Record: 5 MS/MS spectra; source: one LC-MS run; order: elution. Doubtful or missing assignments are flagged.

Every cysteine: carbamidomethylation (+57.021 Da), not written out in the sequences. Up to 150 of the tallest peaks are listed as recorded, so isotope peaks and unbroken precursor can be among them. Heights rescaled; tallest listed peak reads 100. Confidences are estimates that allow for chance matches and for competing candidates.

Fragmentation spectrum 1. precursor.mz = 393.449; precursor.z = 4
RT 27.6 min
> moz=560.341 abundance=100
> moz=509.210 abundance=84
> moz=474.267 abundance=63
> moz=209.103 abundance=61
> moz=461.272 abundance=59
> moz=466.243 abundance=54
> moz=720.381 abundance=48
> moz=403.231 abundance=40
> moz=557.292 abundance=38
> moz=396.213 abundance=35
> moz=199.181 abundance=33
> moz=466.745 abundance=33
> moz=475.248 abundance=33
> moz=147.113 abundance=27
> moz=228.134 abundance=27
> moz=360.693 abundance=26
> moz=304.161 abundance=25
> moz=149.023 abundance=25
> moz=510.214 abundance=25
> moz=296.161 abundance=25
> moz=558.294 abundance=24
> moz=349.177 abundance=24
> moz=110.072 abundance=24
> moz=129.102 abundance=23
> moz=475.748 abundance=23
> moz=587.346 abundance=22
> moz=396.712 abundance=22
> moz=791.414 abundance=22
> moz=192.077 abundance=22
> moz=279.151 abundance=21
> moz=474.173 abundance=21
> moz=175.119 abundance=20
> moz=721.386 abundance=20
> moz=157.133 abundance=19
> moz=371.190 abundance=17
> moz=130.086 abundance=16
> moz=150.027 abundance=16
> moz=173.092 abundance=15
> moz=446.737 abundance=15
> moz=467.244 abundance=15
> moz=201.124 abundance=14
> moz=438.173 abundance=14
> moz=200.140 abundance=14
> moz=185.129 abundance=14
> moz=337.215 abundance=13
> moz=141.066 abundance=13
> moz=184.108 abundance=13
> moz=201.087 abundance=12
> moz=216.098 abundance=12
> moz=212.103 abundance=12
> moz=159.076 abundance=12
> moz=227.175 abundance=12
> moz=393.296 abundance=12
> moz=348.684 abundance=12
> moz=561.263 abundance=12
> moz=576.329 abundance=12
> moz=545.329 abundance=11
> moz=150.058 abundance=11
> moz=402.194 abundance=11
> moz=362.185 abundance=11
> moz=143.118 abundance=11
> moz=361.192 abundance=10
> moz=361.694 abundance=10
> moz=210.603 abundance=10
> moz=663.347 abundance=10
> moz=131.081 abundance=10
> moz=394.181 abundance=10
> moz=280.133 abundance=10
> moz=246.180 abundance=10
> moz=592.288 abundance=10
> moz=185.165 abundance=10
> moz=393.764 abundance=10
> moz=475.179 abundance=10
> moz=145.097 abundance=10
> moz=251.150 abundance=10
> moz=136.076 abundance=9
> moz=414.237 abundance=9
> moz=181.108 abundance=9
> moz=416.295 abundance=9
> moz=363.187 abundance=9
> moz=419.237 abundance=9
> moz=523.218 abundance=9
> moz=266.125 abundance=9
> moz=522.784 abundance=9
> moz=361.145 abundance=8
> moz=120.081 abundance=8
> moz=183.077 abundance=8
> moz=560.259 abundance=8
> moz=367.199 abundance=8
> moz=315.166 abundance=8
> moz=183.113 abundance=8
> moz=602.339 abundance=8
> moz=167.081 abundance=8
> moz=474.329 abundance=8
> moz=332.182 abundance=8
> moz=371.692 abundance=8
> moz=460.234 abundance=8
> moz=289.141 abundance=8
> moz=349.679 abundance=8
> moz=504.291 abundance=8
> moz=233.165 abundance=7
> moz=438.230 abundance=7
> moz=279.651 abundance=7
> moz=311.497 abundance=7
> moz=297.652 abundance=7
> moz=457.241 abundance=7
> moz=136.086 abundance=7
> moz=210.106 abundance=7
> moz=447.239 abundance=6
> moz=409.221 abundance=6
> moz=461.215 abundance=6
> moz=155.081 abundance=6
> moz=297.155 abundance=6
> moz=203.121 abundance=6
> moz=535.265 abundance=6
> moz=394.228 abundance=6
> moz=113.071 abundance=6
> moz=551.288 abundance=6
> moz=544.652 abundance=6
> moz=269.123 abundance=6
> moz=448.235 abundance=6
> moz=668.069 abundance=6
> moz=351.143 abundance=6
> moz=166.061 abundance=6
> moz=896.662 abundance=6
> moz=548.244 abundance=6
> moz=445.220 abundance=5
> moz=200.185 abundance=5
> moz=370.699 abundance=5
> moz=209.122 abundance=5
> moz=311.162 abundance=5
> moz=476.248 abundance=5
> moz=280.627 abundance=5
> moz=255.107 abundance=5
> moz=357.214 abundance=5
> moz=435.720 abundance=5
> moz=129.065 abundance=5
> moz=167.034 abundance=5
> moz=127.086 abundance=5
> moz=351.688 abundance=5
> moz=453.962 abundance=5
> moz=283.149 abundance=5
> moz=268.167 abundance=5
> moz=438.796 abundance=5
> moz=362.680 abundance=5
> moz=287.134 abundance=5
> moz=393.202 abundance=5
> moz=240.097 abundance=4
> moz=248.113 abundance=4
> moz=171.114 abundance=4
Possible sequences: {"AHGQDLGTAGSCLRK": "99%"}
Peaks accounted for: 110.07 Imm-H; 129.10 y1-H2O; 130.09 y1-NH3; 147.11 y1; 181.11 a2; 200.14 y3-NH3^2; 209.10 b2; 210.11 b2 13C; 216.10 internal AGS; 248.11 b3-H2O; 255.11 b5^2; 266.13 b3; 287.13 internal GTAG; 332.18 y5^2; 351.69 y6-H2O^2; 360.69 y6^2; 361.19 y6^2 13C; 396.21 y7^2; 396.71 y7^2 13C; 416.30 y3; 438.17 internal HGQD; 446.74 y8^2; 447.24 y8^2 13C; 466.24 y9-H2O^2; 466.75 y9-H2O^2 13C; 467.24 y9-H2O^2 13C2; 475.25 y9^2; 475.75 y9^2 13C; 476.25 y9^2 13C2; 509.21 b5; 510.21 b5 13C; 522.78 y10-H2O^2; 576.33 y4; 720.38 y6; 721.39 y6 13C; 791.41 y7

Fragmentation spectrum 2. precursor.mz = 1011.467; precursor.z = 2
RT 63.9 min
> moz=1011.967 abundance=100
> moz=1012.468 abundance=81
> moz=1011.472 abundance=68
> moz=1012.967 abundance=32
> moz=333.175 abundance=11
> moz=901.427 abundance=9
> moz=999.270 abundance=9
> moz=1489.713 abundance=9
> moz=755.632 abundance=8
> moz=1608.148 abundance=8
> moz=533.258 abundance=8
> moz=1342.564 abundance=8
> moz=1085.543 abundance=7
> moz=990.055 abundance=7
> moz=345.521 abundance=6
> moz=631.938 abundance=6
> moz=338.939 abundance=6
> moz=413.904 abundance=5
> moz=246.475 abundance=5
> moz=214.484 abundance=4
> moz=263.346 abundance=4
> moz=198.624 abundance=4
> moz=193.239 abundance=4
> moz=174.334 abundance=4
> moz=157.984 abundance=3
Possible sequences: {"LCRVEQDLAMGTDAEGEK": "60%"}
Peaks accounted for: 333.18 y3; 533.26 y5; 901.43 b7; 1011.47 precursor^2; 1011.97 precursor^2 13C; 1012.47 precursor^2 13C2; 1012.97 precursor^2 13C3; 1085.54 b9

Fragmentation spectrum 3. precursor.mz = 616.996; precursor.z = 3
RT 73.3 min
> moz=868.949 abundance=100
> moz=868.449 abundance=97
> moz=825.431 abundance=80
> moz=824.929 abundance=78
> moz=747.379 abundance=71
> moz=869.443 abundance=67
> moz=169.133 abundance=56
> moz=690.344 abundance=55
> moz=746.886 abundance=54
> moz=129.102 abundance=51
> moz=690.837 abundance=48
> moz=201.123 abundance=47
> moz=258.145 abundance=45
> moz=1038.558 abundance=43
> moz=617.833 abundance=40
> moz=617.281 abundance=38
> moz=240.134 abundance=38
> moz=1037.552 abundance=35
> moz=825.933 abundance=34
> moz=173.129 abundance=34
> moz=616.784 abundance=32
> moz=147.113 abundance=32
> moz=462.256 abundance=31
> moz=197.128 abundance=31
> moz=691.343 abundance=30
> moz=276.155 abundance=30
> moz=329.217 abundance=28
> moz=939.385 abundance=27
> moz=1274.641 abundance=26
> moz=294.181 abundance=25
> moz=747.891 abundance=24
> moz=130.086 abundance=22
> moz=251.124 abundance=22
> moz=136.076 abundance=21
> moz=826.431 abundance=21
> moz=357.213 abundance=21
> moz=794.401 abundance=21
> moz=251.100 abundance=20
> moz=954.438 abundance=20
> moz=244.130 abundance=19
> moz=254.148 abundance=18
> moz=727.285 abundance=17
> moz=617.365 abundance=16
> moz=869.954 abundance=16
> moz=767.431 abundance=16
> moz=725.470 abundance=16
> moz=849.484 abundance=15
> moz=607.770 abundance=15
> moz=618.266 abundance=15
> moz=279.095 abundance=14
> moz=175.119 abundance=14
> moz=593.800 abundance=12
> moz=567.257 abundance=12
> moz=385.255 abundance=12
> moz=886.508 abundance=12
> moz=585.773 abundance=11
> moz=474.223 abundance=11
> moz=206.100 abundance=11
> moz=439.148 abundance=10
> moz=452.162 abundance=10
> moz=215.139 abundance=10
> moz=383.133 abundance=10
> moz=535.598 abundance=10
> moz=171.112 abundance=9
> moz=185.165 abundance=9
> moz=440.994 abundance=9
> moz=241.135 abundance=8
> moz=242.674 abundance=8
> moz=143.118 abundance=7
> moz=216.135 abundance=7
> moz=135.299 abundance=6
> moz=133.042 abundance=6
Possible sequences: {"ISGVIGPYRETVDSVEK": "99%"}
Peaks accounted for: 129.10 y1-H2O; 130.09 y1-NH3; 136.08 Imm-Y; 143.12 internal IG-CO; 147.11 y1; 171.11 internal IG; 173.13 a2; 201.12 b2; 240.13 b3-H2O; 241.14 b3-H2O 13C; 244.13 internal SGV; 258.15 b3; 276.16 y2; 329.22 a4; 357.21 b4; 462.26 y4; 690.34 y12^2; 746.89 y13^2; 824.93 y15^2; 825.43 y15^2 13C; 825.93 y15^2 13C2; 826.43 y15^2 13C3; 868.45 y16^2; 868.95 y16^2 13C; 869.44 y16^2 13C2

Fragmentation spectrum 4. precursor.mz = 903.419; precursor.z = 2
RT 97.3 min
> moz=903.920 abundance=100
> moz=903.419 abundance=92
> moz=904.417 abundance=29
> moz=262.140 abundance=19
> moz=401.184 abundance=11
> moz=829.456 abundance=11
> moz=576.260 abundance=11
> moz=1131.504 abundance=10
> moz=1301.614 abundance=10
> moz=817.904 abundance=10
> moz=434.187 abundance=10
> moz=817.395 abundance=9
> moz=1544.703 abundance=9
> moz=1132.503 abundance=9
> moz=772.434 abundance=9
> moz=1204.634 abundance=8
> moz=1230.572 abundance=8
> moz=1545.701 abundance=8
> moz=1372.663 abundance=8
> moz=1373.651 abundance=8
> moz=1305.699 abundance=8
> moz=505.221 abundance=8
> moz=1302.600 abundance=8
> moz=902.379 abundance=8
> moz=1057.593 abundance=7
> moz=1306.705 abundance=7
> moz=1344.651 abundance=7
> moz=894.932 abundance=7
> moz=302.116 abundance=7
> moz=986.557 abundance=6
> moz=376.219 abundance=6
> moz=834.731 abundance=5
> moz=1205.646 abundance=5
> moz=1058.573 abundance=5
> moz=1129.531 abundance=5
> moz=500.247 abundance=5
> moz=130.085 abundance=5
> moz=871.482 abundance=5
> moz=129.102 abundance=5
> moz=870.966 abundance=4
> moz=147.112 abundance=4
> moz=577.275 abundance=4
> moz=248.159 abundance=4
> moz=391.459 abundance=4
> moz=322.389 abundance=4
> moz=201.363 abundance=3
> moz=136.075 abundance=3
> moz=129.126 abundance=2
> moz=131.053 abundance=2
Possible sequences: {"GDYYRYLAEVAAGDDK": "90%"}
Peaks accounted for: 129.10 y1-H2O; 130.09 y1-NH3; 136.08 Imm-Y; 147.11 y1; 262.14 y2; 434.19 y4; 505.22 y5; 576.26 y6; 817.40 y14^2; 817.90 y14^2 13C; 903.42 precursor^2; 903.92 precursor^2 13C; 904.42 precursor^2 13C2; 1131.50 b9; 1132.50 b9 13C; 1230.57 b10; 1301.61 b11; 1344.65 a12; 1372.66 b12; 1544.70 b14; 1545.70 b14 13C

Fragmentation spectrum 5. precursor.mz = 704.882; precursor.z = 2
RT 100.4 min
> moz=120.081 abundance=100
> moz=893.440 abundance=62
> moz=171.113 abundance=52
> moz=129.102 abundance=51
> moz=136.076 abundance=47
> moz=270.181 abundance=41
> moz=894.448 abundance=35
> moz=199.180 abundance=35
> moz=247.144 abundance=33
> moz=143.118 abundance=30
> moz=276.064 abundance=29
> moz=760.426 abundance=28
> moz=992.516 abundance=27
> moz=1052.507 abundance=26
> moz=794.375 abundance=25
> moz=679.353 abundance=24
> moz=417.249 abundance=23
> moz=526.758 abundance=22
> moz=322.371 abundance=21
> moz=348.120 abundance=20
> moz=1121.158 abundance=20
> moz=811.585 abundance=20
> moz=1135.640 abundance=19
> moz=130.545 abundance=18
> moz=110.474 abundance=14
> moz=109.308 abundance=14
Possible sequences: {"AVVFVVDSAAFQR": "99%"}
Peaks accounted for: 120.08 Imm-F; 143.12 a2; 171.11 b2; 247.14 internal VF; 270.18 b3; 417.25 b4; 679.35 y6; 794.38 y7; 893.44 y8; 894.45 y8 13C; 992.52 y9

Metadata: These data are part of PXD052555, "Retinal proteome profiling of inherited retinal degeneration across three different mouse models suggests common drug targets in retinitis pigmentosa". Sample from Mus musculus. Recorded for this sample: material: retina; genotype: Pde6b rd10 homozygous; health: retinitis pigmentosa model; time: postnatal day 38; setting: dark rearing to postnatal day 28, then cyclic light rearing for 9 days; sex: female. Digestion: trypsin. Note that the data were acquired on Q Exactive with HCD fragmentation.